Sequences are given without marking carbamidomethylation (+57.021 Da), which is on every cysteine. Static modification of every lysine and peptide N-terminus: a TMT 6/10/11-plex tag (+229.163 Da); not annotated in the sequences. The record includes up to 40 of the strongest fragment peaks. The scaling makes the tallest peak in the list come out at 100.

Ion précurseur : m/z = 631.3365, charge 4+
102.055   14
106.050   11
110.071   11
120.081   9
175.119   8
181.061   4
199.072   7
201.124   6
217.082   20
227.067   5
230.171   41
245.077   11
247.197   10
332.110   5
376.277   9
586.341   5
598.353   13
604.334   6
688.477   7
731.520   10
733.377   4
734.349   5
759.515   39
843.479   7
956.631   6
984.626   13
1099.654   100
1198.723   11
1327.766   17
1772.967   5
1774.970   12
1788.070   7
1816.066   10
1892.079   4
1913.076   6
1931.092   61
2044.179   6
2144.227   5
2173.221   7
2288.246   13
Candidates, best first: {"TKAPQDVEMKDLEDES": "99%"}
PTMs: only the fixed ones
Chemical formula: C99[13C]12H183N22[15N]3O38S
Mass error: -0.8 ppm
Intensity explained: 78%
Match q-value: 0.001
Source protein: Uncharacterized protein C11orf98 (C11orf98, E9PRG8)
Position in protein: 108-123
Organism: Homo sapiens
Stretches of unproven order: T1-K2, P4-Q5, M9-K10
Fragment annotation: 1099.654 = b6, 1931.092 = b11, 230.171 = cleaved tag, 759.515 = b3, 217.082 = y2-18, 1327.766 = b8, 102.055 = imm. E, 984.626 = b5, 2288.246 = b14, 106.050 = y1, 1198.723 = b7, 245.077 = internal ED, 731.520 = a3, 1816.066 = b10, 1788.070 = a10, 688.477 = b2, 2173.221 = b13, 1913.076 = b11-18, 2044.179 = b12, 604.334 = internal MKD, 956.631 = a5, 227.067 = internal ED-18, 332.110 = y3-18, 733.377 = internal EMKD

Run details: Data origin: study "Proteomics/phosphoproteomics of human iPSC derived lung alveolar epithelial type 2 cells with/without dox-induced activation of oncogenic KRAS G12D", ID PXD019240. The sample was prepared from Homo sapiens. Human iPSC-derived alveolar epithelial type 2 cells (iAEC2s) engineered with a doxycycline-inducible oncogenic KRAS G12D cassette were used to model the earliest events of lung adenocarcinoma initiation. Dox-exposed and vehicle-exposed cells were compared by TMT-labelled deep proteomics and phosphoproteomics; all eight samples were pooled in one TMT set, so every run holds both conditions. The protein sample was treated with trypsin for digestion. Instrument = Q Exactive HF-X. Note that fragments of known charge are reported as if singly charged.